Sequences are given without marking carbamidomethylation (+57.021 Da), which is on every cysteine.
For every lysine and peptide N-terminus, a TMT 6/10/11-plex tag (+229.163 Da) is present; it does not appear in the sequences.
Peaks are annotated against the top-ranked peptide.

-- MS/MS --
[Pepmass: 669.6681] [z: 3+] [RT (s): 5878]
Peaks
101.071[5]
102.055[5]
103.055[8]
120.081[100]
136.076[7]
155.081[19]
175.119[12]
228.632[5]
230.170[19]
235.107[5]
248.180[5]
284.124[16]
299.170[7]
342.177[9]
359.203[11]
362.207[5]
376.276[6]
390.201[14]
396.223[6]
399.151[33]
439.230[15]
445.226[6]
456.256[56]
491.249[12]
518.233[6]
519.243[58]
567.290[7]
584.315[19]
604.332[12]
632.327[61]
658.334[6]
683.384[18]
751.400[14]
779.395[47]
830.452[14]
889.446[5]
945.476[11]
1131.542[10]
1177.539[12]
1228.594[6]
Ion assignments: immonium Q = 101.071, immonium E = 102.055, immonium F = 120.081, int(PG) = 155.081, y1 = 175.119, y4^2+ = 228.632, whole tag = 230.170, int(PGE) = 284.124, y3-17 = 342.177, y3 = 359.203, a1 = 362.207, b1 = 390.201, int(PGED) = 399.151, y4-17 = 439.230, y4 = 456.256, a2 = 491.249, b2 = 519.243, y5-17 = 567.290, y5 = 584.315, a3 = 604.332, b3 = 632.327, y6 = 683.384, a4 = 751.400, b4 = 779.395, y7 = 830.452, y8 = 945.476, y10 = 1131.542, b8 = 1177.539, y11 = 1228.594
Sequence: CELFPGEDFVQPPSR (very high)
Elemental formula: C87[13C]4H136N21[15N]O27S | Precursor error: +2.7 ppm | Explained intensity: 90% | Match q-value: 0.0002 | Measured neutral mass: 2005.982 Da | Residues the ladder does not order: G6-E7, P13-S14

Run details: The sample was taken from Canis lupus familiaris. Recorded for this sample: material: blood plasma. Proteolytic enzyme: trypsin. For these measurements the instrument was Q Exactive Plus.